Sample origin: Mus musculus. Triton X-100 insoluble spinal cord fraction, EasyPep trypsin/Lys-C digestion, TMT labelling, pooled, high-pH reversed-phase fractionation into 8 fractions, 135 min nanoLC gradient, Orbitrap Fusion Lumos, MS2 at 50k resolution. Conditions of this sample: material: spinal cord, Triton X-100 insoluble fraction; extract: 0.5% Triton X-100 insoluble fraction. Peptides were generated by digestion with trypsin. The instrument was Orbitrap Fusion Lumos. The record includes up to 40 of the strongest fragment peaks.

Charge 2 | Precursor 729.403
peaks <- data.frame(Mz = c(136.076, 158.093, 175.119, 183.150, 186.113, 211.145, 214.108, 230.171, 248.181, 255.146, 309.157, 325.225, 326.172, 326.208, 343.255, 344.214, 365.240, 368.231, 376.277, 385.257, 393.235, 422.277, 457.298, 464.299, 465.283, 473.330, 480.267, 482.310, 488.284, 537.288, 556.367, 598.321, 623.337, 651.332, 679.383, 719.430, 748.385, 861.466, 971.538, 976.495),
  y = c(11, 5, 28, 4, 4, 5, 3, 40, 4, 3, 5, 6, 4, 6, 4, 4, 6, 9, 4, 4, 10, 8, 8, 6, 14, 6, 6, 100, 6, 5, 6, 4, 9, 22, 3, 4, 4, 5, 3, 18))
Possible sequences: {"(tmt)-YSGNPLDPPLR": "confident"}
Modified residues: a TMT 6/10/11-plex tag on the N-terminus
Calculated mass: 1456.7877 Da
Share of listed intensity explained: 77%
Backbone bonds with an ion: 9 of 10
Protein: von Willebrand factor A domain-containing protein 8 (Vwa8, Q8CC88)
Protein's organism: Mus musculus
Order not fixed by the main ion series: P9-L10
Labelled peaks:
Y immonium	136.076
y1-17	158.093
y1	175.119
internal PL-28	183.150
internal PL	211.145
cleaved tag	230.171
internal PLD	326.172
a1	365.240
y3-17	368.231
y3	385.257
b1	393.235
y4-18	464.299
y4-17	465.283
b2	480.267
y4	482.310
b3	537.288
a4	623.337
b4	651.332
b5	748.385
b6	861.466
b7	976.495